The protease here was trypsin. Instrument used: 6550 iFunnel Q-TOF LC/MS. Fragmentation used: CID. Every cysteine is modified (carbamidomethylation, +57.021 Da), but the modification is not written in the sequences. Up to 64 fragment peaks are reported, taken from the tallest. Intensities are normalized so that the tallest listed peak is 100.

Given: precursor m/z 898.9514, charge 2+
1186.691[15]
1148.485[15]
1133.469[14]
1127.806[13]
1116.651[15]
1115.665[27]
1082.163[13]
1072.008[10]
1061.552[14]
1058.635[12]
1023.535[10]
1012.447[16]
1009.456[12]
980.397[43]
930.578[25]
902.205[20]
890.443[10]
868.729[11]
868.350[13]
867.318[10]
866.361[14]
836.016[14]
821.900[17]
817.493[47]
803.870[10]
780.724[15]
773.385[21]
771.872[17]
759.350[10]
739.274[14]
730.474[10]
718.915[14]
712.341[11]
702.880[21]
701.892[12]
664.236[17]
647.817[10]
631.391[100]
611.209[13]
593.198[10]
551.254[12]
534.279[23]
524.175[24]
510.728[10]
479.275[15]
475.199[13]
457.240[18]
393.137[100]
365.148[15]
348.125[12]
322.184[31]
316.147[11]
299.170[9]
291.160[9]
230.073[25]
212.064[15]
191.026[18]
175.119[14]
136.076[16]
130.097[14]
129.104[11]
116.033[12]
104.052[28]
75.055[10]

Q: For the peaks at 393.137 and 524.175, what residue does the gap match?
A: Gap of 131.038 observed, consistent with residue mass 131.040 for methionine (M).

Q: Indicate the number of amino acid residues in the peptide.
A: Residue count: 16.

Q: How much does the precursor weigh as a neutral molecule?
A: 1795.888 Da = 2 × (m/z − 1.00728).

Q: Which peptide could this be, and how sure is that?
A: (fo)-SNYMSAGQISVPIVFR
Probability: 90%

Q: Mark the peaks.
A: {"imm(M)": 104.052, "b1": 116.033, "imm(Y)": 136.076, "y1": 175.119, "b2-H2O": 212.064, "b2": 230.073, "internal-GQI": 299.170, "y2": 322.184, "a3": 365.148, "b3": 393.137, "b4": 524.175, "b5-H2O": 593.198, "b5": 611.209, "y5": 631.391, "b6-H2O": 664.236, "y13 2+": 702.880, "y6": 730.474, "b7": 739.274, "y7": 817.493, "b8": 867.318, "prec-NH3 2+": 890.443, "y8": 930.578, "b9": 980.397, "y9": 1058.635, "y10": 1115.665, "b11-H2O": 1148.485, "y11": 1186.691}

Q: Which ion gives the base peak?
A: The annotation at m/z 393.137 is b3, which stands for the first 3 residues (SNY), charge 1+.

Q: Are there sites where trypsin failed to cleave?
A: Zero.

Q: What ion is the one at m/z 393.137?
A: It is b3 at m/z 393.137: the first 3 residues (SNY), charge 1+.